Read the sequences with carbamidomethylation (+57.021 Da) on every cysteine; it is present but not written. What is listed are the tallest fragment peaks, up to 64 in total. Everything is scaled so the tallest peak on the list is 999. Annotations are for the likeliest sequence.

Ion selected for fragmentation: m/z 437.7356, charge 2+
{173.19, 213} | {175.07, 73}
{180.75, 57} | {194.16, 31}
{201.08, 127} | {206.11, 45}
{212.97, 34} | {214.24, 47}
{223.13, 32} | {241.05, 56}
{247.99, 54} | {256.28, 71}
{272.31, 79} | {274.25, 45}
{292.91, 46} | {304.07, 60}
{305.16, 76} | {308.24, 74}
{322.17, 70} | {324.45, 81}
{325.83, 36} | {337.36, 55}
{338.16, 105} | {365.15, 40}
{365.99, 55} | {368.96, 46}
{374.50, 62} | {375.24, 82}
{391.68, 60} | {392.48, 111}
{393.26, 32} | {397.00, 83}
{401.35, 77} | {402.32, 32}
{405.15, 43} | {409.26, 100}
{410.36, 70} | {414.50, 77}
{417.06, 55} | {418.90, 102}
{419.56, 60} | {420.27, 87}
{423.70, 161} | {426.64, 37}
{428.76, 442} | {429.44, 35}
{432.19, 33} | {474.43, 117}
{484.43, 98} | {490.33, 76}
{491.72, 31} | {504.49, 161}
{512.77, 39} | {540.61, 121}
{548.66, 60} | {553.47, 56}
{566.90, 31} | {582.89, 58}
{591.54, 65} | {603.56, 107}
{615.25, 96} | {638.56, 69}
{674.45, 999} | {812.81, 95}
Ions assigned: y4 (474.43) | y5 (603.56) | y6 (674.45) | b4 (401.35) | a2 (173.19) | precursor-H2O(2+) (428.76)
Matches:
  SIAEALDR	leaning, 80%

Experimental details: The study's record names Acetobacterium wieringae and Anaerotignum neopropionicum DSM 3847. Sample conditions: strain: Acetobacterium wieringae strain JM + Anaerotignum neopropionicum DSM 3847; material: cell pellet; treatment: carbon monoxide with 20 mM acetate; medium: basal medium with 1 mM formate, 0.1 g/L yeast extract, 20 mM acetate, CO/N2/CO2 (50:30:20) headspace; time: day 4; extract: SDS lysate, in-gel trypsin digest; fraction: gel slice 1. Digestion: trypsin. Spectra from LTQ Orbitrap, fragmentation method CID. Fragment masses are of low resolution, good to about 0.5 m/z.